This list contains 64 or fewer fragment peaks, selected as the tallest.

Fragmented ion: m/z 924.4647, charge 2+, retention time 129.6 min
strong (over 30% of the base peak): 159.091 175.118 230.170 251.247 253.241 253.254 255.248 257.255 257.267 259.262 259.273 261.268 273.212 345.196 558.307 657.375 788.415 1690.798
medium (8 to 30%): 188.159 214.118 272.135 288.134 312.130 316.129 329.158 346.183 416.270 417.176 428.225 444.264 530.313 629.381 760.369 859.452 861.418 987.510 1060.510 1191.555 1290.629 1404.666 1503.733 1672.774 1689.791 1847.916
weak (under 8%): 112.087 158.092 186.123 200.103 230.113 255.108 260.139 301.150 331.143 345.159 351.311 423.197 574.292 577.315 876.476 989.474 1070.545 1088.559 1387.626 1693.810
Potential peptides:
1. [TMT6plex]-DVNVMAQTWEVGNR (confidence 99%)
Modifications: a TMT 6/10/11-plex tag on the N-terminus | Monoisotopic mass: 1846.9199 Da | Error: -2.7 ppm | Explained intensity: 56% | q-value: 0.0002 | Protein: VWFD domain-containing protein (MGAL_10B075027, A0A8B6DL53) | Location: 1192-1205 | Measured neutral mass: 1846.915 Da | Residues whose order the peaks leave open: E10-V11, G12-N13
Interpreted peaks: {"y1": 175.12, "y3": 346.18, "y5": 574.29, "y6": 760.37, "y7": 861.42, "y8": 989.47, "y9": 1060.51, "y10": 1191.56, "y11": 1290.63, "y12": 1404.67, "y13": 1503.73, "b1": 345.20, "b2": 444.26, "b3": 558.31, "b4": 657.38, "b5": 788.42, "b6": 859.45, "b7": 987.51, "b8": 1088.56, "y1-NH3": 158.09, "y2-NH3": 272.14, "y3-NH3": 329.16, "y4-NH3": 428.23, "y12-NH3": 1387.63, "b8-H2O": 1070.55, "a2": 416.27, "a3": 530.31, "a4": 629.38, "prec": 1847.92, "internal-VN-CO": 186.12, "internal-AQ": 200.10, "internal-VN": 214.12, "internal-QT": 230.11, "internal-TW-CO": 260.14, "internal-TW": 288.13, "internal-AQT": 301.15, "internal-WE": 316.13, "internal-MAQ": 331.14, "internal-NVM": 345.16, "internal-TWE": 417.18, "R-NH3 immonium": 112.09, "W immonium": 159.09, "whole tag": 230.17}

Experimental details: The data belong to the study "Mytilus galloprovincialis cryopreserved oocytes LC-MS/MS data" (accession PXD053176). The sample was prepared from Mytilus galloprovincialis. Recorded for this sample: material: oocytes; multiplexed conditions: seawater control, DMSO 1.5 M, ethylene glycol 1.5 M, each cryoprotectant with flash freezing or monitored slow freezing; fraction: 5. Proteins were subjected to digestion with trypsin. Data were collected on LTQ Orbitrap Elite.